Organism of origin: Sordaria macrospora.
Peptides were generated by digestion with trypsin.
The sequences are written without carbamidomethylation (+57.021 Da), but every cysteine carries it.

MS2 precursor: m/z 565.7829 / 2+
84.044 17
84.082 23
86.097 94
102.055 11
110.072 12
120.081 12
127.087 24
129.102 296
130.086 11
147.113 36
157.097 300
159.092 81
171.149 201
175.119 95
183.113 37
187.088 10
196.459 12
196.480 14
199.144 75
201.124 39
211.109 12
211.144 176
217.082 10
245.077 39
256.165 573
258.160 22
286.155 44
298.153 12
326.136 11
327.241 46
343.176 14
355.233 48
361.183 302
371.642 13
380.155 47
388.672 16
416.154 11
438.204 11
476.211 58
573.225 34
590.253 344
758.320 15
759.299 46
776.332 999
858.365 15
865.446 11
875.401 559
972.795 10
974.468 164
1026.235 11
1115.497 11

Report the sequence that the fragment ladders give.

The precursor at m/z 565.7829 with charge 2+ has a neutral mass of 1129.551 Da.

y series from the C-terminal end, starting value H2O + H+ (19.018):
y1 175.119: +156.101 = R
y ion 361.183: +186.064 = tentatively W, or A + D, or E + G, order unknown
y ion 476.211: +115.028 = D
y ion 590.253: +114.042 = N
y ion 776.332: +186.079 = W
y ion 875.401: +99.069 = V
y ion 974.468: +99.067 = V
Last y -> MH+ (whole peptide): 156.09 = tentatively R, or G + V, order unknown

b ions in order from the N-terminus, measured from a proton (1.007):
b ion 157.097: +156.090 = tentatively R, or G + V, order unknown
b ion 256.165: +99.068 = V
b ion 355.233: +99.068 = V

Putting the steps together: <gap 156.090>VVWND<gap 186.064>R. This is not a full sequence.

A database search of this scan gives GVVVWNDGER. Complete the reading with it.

- GV: calculated 156.090, observed 156.090
- GE: calculated 186.064, observed 186.064
The whole peptide comes to 1129.552 Da, against 1129.551 measured.

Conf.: confident
What each peak is:
| m/z | ion |
|---|---|
| 776.332 | y_6 |
| 256.165 | b_3 |
| 875.401 | y_7 |
| 590.253 | y_5 |
| 361.183 | y_3 |
| 157.097 | b_2 |
| 129.102 | a_2 |
| 171.149 | int. VV-28 |
| 974.468 | y_8 |
| 175.119 | y_1 |
| 159.092 | immonium W |
| 199.144 | int. VV |
| 476.211 | y_4 |
| 355.233 | b_4 |
| 380.155 | y_6-17(2+) |
| 759.299 | y_6-17 |
| 327.241 | a_4 |
| 286.155 | int. VW |
| 573.225 | y_5-17 |
| 258.160 | int. VW-28 |
| 84.044 | immonium E-18 |
| 388.672 | y_6(2+) |
| 758.320 | y_6-18 |
| 343.176 | y_3-18 |
| 102.055 | immonium E |
| 438.204 | y_7(2+) |
| 416.154 | int. WND |